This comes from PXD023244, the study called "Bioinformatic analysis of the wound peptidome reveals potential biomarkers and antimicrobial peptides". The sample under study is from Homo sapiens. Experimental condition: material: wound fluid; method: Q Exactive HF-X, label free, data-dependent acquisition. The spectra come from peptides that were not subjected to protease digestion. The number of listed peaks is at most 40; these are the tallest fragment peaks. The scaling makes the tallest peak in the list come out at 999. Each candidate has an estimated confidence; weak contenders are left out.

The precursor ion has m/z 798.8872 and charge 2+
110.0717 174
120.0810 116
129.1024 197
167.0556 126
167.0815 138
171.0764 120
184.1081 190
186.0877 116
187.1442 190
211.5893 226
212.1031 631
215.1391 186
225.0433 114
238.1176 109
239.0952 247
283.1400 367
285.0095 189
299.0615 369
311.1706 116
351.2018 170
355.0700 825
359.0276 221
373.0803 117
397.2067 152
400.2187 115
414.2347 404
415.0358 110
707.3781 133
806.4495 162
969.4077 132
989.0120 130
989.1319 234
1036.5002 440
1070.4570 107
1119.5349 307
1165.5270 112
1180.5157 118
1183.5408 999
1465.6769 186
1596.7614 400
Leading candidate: LTNAVAHVDDM[Oxidation]PNAL
Confidence in the match: 0.99
PTMs: oxidation on M11; Formula: C67H109N19O24S; Cleavages seen: 7 of 14; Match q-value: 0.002; Protein match: Hemoglobin subunit alpha (HBA1, P69905); Position in protein: 67-81; Taxon: Homo sapiens
Interpreted peaks: 414.2347 -> y4, 215.1391 -> b2, 400.2187 -> b4, 707.3781 -> b7, 806.4495 -> b8, 1036.5002 -> b10, 1183.5408 -> b11, 1465.6769 -> b14, 397.2067 -> y4-NH3, 311.1706 -> b3-H2O, 1119.5349 -> b11-CH4SO, 1165.5270 -> b11-H2O, 187.1442 -> a2, 1596.7614 -> p, 283.1400 -> PNA internal, 110.0717 -> immonium H